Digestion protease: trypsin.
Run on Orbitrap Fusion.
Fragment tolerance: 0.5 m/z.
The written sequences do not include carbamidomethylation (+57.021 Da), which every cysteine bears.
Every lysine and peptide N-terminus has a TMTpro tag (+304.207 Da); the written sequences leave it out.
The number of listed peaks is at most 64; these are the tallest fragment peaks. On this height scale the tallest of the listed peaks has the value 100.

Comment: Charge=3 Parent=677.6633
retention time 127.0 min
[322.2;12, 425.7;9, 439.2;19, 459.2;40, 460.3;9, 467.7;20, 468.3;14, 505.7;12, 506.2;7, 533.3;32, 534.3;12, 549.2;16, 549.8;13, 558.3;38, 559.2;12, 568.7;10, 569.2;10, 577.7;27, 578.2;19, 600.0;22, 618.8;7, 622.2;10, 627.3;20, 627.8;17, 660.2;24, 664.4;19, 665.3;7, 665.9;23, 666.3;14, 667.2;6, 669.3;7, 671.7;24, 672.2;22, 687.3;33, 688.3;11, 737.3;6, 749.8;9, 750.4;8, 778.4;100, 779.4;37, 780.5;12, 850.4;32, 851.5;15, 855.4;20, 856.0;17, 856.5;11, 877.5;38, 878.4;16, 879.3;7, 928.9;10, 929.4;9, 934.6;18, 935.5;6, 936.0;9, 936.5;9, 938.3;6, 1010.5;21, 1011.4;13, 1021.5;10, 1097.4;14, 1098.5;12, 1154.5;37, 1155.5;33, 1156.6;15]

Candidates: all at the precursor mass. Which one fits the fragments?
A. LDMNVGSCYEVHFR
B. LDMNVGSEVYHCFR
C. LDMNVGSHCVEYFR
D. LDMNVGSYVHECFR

The answer is A. Ion matches (b and y): 22 for A, 17 for B, 18 for C and 17 for D.

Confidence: almost certain, 99%
Fragment annotation: b4 (778.4); y3 (459.2); y4 (558.3); b5 (877.5); b4 iso1 (779.4); y9 (1154.5); y5 (687.3); y9 iso1 (1155.5); y6 (850.4); b2 (533.3); y9++ (577.7); precursor-H2O+++ (671.7); y7 (1010.5); y10++ (627.3); b12++ (855.4); b3 (664.4); b6 (934.6); b5 iso1 (878.4); y8++ (549.2); y6 iso1 (851.5); y8 (1097.4); y7 iso1 (1011.4); b2 iso1 (534.3); y4 iso1 (559.2); y2 (322.2); y8 iso1 (1098.5); y7++ (505.7); y5 iso1 (688.3); b7 (1021.5); b13++ (928.9); y3 iso1 (460.3); y12++ (749.8); y6++ (425.7); b3 iso1 (665.3); y5-H2O (669.3); b6 iso1 (935.5); b10++ (737.3)